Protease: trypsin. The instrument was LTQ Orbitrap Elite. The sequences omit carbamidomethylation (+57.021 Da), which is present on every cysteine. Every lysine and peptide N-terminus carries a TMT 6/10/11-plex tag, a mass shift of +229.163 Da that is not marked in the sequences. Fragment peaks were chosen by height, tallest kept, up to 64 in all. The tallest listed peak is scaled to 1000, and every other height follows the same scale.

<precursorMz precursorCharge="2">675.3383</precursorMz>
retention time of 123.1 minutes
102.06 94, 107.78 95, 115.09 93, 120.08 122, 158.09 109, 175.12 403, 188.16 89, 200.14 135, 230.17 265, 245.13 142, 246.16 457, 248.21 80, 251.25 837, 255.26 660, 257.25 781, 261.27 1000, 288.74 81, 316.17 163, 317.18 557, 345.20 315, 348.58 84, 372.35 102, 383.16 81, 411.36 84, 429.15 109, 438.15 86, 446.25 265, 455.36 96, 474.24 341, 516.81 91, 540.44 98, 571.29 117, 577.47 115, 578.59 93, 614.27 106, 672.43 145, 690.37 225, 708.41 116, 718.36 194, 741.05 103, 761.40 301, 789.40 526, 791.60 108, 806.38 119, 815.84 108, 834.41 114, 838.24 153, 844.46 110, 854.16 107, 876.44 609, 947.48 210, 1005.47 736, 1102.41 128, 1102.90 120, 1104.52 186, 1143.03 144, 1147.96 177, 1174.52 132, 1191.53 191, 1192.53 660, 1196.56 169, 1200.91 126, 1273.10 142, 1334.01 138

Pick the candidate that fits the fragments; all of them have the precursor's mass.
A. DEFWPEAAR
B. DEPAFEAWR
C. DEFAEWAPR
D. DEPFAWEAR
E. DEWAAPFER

Final answer: D, DEPFAWEAR. Matches among the b and y ions: 7 for A, 7 for B, 5 for C, 10 for D and 6 for E.

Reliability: almost certain, 99%
Fragment annotation: imm. E at 102.06 | imm. F at 120.08 | y1-NH3 at 158.09 | y1 at 175.12 | intact tag at 230.17 | y2 at 246.16 | int PFA at 316.17 | b1 at 345.20 | a2 at 446.25 | b2 at 474.24 | b3 at 571.29 | a4 at 690.37 | b4 at 718.36 | a5 at 761.40 | b5 at 789.40 | y7 at 876.44 | y8 at 1005.47 | b7 at 1104.52